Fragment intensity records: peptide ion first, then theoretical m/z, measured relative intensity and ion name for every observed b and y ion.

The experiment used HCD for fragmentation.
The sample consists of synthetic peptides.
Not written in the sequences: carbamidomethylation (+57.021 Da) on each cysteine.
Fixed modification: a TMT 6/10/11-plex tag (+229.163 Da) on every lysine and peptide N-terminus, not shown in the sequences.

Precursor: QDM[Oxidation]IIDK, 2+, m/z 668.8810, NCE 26
358.229|200 b(1)
376.276|1000 y(1)
473.256|600 b(2)
864.506|400 y(5)
961.486|600 b(6)

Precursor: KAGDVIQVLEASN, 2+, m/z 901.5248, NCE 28
133.061|40 y(1)
220.093|80 y(2)
291.130|50 y(3)
420.173|50 y(4)
521.837|110 b(6)(2+)
533.257|70 y(5)
585.866|620 b(7)(2+)
587.428|30 b(1)
632.325|20 y(6)
635.400|910 b(8)(2+)
658.465|10 b(2)
691.942|630 b(9)(2+)
756.464|1000 b(10)(2+)
760.384|20 y(7)
791.982|590 b(11)(2+)
830.514|90 b(4)
835.498|240 b(12)(2+)
929.582|50 b(5)
1042.666|90 b(6)
1170.725|70 b(7)
1269.793|70 b(8)
1382.877|40 b(9)
1511.920|20 b(10)

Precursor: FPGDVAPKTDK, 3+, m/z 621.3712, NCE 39
376.276|550 y(1)
377.239|1000 b(1)
474.291|30 b(2)
475.308|20 y(4)(2+)
491.303|80 y(2)
523.834|870 y(5)(2+)
531.313|30 b(3)
559.353|290 y(6)(2+)
592.350|130 y(3)
608.887|500 y(7)(2+)
635.882|50 b(8)(2+)
646.340|540 b(4)
666.400|70 y(8)(2+)
686.405|20 b(9)(2+)
694.911|80 y(9)(2+)
743.438|980 y(10)(2+)
745.408|130 b(5)
816.445|150 b(6)
949.608|20 y(4)
1046.661|120 y(5)
1117.698|30 y(6)

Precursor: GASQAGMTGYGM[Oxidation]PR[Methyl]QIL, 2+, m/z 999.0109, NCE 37
132.102|70 y(1)
287.192|520 b(1)
358.229|700 b(2)
373.245|60 y(3)
445.261|640 b(3)
573.319|1000 b(4)
640.414|490 y(5)
644.357|640 b(5)
701.378|630 b(6)
812.892|40 b(14)(2+)
832.418|530 b(7)
844.471|30 y(7)
933.466|370 b(8)
990.488|450 b(9)
1064.556|40 y(9)
1153.551|310 b(10)
1165.603|30 y(10)
1210.572|490 b(11)
1353.665|70 y(12)
1357.608|100 b(12)
1424.703|50 y(13)

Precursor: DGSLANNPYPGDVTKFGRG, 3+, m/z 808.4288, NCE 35
232.140|50 y(2)
289.162|90 y(3)
345.197|560 b(1)
402.219|130 b(2)
436.230|150 y(4)
447.772|30 y(6)(2+)
489.251|550 b(3)
497.306|440 y(7)(2+)
602.335|900 b(4)
631.856|380 y(10)(2+)
673.372|870 b(5)
761.914|100 y(12)(2+)
787.415|1000 b(6)
793.488|40 y(5)
894.536|80 y(6)
901.458|960 b(7)
993.604|220 y(7)
1108.631|90 y(8)
1165.653|70 y(9)
1262.705|700 y(10)
1425.769|50 y(11)
1522.822|70 y(12)

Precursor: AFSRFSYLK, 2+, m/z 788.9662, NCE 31
301.207|260 b(1)
376.276|1000 y(1)
448.276|170 b(2)
489.360|250 y(2)
521.816|70 y(6)(2+)
535.308|70 b(3)
544.790|40 b(7)(2+)
565.332|90 y(7)(2+)
601.332|180 b(8)(2+)
638.866|120 y(8)(2+)
652.423|130 y(3)
691.409|420 b(4)
739.455|250 y(4)
838.477|60 b(5)
886.524|500 y(5)
925.509|120 b(6)
1088.573|170 b(7)
1129.657|80 y(7)
1201.657|500 b(8)
1276.725|220 y(8)

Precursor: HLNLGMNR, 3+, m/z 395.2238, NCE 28
175.119|120 y(1)
184.118|120 b(1)(2+)
210.605|10 y(3)(2+)
240.660|80 b(2)(2+)
289.162|130 y(2)
295.658|20 y(5)(2+)
297.682|930 b(3)(2+)
354.224|70 b(4)(2+)
367.229|970 b(1)
382.734|60 b(5)(2+)
420.202|270 y(3)
477.224|1000 y(4)
480.313|280 b(2)
590.308|370 y(5)
594.356|310 b(3)
704.351|180 y(6)
764.462|20 b(5)

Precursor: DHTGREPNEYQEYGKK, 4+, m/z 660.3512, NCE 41
241.632|65 b(2)(2+)
345.197|1000 b(1)
367.270|81 y(2)(2+)
376.276|581 y(1)
395.781|210 y(3)(2+)
398.717|306 b(5)(2+)
463.238|177 b(6)(2+)
477.313|452 y(4)(2+)
482.256|306 b(2)
541.834|210 y(5)(2+)
568.786|145 b(8)(2+)
583.304|113 b(3)
605.863|194 y(6)(2+)
633.307|242 b(9)(2+)
640.325|677 b(4)
714.839|97 b(10)(2+)
765.403|177 y(15)(3+)
778.868|177 b(11)(2+)
790.555|145 y(3)
808.938|97 y(9)(2+)
843.389|113 b(12)(2+)
857.464|194 y(10)(2+)
953.618|113 y(4)

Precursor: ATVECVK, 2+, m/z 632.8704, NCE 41
301.207|620 b(1)
376.276|1000 y(1)
402.255|540 b(2)
475.344|490 y(2)
501.323|280 b(3)
630.366|270 b(4)
635.375|190 y(3)
764.417|560 y(4)
790.397|280 b(5)
889.465|230 b(6)